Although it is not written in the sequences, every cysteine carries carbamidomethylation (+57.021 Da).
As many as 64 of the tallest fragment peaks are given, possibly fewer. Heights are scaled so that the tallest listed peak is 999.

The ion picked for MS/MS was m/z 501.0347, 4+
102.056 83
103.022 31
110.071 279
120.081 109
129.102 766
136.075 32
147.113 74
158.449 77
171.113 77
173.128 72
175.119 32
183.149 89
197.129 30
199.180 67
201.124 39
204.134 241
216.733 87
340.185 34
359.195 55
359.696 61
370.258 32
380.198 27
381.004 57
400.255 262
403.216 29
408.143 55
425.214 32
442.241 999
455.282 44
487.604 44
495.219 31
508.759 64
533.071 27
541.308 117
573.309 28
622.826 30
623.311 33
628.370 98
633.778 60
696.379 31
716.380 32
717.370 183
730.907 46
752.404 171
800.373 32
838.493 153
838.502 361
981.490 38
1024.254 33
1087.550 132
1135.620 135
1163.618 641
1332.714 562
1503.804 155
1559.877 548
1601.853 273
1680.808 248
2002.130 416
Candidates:
1. RGLDVKDLEHPIEVPVGK (90%)
Elemental formula: C89H149N25O27; Monoisotopic mass: 2000.1055 Da; Bonds covered: 8 of 17; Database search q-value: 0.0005; Protein match: ATP synthase subunit beta (atpD, P0ABB6); Protein's organism: Escherichia coli
Peak annotations: 147.113 y1 | 204.134 y2 | 400.255 y4 | 628.370 y6 | 838.502 y8 | 1332.714 y12 | 730.907 y13++ | 487.604 y13+++ | 1559.877 y14 | 442.241 b4 | 541.308 b5 | 1163.618 b10 | 1601.853 b14 | 129.102 y1-H2O | 425.214 b4-NH3 | 573.309 b10-H2O++ | 1135.620 a10 | 171.113 int. GL | 197.129 int. VP | 340.185 int. PIE | 495.219 int. DLEH | 102.056 imm. E | 110.071 imm. H

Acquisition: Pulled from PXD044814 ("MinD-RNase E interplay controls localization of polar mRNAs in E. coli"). Biological source: Escherichia coli. The sample: strain: chi1488 (minicell-producing); material: minicells (cell poles); extract: anti-GFP pull-down of MS2-GFP-bound RNA, on-bead tryptic digest. Proteins were proteolysed with trypsin. Tandem mass spectra were obtained on Q Exactive Plus. Charge deconvolution was applied to those fragments whose charge was readable.